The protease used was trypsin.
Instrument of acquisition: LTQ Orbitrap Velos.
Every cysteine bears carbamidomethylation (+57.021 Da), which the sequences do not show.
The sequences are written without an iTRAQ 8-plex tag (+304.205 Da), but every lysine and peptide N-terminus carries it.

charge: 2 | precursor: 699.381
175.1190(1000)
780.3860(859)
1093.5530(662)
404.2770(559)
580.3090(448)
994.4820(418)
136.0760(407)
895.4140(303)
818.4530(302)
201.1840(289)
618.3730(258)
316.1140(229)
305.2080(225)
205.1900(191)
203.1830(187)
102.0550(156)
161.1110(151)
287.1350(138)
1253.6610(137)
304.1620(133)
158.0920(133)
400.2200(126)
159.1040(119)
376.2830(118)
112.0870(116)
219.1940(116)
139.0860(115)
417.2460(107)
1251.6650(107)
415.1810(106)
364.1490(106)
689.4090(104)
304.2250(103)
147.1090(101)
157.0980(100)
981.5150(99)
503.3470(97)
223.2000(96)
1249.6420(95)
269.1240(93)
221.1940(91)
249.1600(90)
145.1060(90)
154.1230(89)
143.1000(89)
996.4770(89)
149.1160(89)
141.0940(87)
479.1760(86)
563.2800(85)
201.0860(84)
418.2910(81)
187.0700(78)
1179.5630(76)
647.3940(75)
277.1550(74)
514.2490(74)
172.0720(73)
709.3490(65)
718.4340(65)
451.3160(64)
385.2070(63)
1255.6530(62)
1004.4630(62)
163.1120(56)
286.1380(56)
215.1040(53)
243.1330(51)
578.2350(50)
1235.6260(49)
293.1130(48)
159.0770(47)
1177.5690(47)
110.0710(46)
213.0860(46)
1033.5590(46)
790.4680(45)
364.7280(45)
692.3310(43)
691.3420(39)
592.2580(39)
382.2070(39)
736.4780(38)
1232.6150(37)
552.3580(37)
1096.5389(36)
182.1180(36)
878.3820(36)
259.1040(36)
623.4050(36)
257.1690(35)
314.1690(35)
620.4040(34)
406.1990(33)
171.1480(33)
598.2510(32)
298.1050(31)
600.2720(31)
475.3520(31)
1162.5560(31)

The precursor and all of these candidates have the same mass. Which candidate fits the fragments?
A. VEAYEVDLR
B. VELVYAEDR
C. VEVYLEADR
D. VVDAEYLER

Answer: D

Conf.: secure
Fragment matches: y1 = 175.12; y6 = 780.39; b1 = 404.28; y4 = 580.31; y8 = 994.48; Y immonium = 136.08; y7 = 895.41; b5 = 818.45; b3 = 618.37; int. DAE = 316.11; E immonium = 102.06; y2-17 = 287.14; y2 = 304.16; y1-17 = 158.09; y3-17 = 400.22; a1 = 376.28; R-17 immonium = 112.09; y3 = 417.25; int. VDAE = 415.18; int. AEY = 364.15; b4 = 689.41; b6 = 981.52; b2 = 503.35; int. YL-28 = 249.16; int. DAEY = 479.18; y4-17 = 563.28; int. AE = 201.09; int. DA = 187.07; int. YL = 277.16; y5 = 709.35; int. VDA = 286.14; int. VD = 215.10; int. LE = 243.13; int. EY = 293.11; int. DA-28 = 159.08; y5-17 = 692.33; y5-18 = 691.34; y7-17 = 878.38; int. EYL = 406.20; int. DAE-18 = 298.11; a2 = 475.35